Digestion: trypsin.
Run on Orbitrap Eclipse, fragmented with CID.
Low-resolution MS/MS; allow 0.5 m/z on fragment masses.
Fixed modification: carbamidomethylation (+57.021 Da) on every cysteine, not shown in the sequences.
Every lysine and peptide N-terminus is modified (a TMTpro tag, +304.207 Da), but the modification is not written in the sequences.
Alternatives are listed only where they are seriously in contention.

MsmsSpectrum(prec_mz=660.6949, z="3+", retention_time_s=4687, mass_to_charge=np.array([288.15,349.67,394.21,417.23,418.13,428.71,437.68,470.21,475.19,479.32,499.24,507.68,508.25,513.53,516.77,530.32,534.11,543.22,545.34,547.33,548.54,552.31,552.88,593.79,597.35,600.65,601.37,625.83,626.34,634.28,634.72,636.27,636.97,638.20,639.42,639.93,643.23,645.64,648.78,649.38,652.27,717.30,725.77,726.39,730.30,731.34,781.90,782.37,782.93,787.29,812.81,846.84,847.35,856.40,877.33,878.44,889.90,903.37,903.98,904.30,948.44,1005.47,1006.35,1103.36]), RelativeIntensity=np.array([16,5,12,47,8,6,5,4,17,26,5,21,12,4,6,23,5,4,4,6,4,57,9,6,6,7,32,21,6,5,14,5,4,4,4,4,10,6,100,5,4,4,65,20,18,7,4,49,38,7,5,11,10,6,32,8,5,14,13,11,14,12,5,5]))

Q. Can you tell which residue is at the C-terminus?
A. Arginine, symbol R.

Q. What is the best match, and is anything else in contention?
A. AVPSGASTGAFEAIELR
Estimated probability: 0.99

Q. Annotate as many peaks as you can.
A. 288.15 y2, 417.23 y3, 530.32 y4, 601.37 y5, 730.30 y6, 877.33 y7, 948.44 y8, 1005.47 y9, 597.35 y11++, 394.21 b6++, 516.77 b9++, 552.31 b10++, 625.83 b11++, 725.77 b13++, 782.37 b14++, 846.84 b15++, 903.37 b16++, 856.40 b7-H2O, 479.32 b8-H2O++, 507.68 b9-H2O++, 543.22 b10-H2O++, 475.19 b2 or y8++, 418.13 y3 M+1, 731.34 y6 M+1, 878.44 y7 M+1, 1006.35 y9 M+1